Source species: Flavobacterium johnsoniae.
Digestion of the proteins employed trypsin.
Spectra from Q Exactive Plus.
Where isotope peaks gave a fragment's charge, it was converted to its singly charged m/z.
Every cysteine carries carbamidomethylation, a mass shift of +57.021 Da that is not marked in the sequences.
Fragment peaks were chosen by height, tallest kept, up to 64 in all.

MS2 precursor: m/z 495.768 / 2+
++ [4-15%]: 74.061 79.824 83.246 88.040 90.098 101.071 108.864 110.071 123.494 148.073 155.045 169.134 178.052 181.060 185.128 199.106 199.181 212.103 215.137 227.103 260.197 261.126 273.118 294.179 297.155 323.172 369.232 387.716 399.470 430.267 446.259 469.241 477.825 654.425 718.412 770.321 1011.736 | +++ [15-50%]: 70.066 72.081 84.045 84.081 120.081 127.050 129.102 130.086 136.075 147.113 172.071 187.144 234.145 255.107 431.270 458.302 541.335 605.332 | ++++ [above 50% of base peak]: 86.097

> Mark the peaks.
147.113 → y1 +K
260.197 → y2 +L
458.302 → y4 +PT
605.332 → y5 +M[Oxidation]
718.412 → y6 +L
172.071 → b2 +GN
273.118 → b3 +T
129.102 → y1-H2O
130.086 → y1-NH3
541.335 → y5-CH4SO
155.045 → b2-NH3
255.107 → b3-H2O
469.241 → b5-CH4SO
70.066 → P immonium
74.061 → T immonium
84.081 → K-NH3 immonium
86.097 → L/I immonium

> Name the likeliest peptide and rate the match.
GNTLM[Oxidation]PTLK (prob. 99%)

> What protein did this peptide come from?
Energy transducer TonB (BKM63_20880, A0A1J7BMD6), residues 360 to 368 (not unique: other genes encoding it, 1).